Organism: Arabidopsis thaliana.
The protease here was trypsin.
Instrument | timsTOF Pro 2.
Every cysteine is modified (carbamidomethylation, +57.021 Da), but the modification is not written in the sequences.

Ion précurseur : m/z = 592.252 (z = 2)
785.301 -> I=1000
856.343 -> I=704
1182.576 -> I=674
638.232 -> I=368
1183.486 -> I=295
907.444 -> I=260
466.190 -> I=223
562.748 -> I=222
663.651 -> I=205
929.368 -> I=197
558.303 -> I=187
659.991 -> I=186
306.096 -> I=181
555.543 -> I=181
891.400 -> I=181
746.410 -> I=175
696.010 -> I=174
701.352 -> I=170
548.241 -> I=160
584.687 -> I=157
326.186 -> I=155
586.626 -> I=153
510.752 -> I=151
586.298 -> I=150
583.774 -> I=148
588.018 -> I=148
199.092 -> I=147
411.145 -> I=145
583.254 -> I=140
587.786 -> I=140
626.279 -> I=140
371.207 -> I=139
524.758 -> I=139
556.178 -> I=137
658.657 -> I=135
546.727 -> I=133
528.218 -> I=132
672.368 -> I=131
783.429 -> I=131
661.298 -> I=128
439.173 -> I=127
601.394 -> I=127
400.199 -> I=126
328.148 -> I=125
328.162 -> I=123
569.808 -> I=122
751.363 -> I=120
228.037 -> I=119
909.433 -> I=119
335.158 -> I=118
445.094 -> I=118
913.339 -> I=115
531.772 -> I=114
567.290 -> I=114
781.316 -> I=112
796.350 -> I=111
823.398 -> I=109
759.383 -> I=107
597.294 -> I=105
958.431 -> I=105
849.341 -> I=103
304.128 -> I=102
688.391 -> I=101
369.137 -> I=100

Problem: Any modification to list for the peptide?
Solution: Yes, this peptide has deamidation on N8.

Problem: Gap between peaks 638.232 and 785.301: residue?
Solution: It works out to 147.069, which fits phenylalanine (F) (residue mass 147.068).

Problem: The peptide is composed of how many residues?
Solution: Length: 11 residues.

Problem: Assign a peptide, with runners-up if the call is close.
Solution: AGQAAFGN(deam)MCR [high]

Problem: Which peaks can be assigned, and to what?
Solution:
y3+: 466.190
y5+: 638.232
y6+: 785.301
y7+: 856.343
y9++: 528.218
b4+: 328.162
b9+: 849.341
precursor-H2O++: 583.254
precursor+: 1183.486

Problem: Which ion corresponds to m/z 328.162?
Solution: At m/z 328.162 the ion is b4+, which denotes the first 4 residues (AGQA), charge 1+.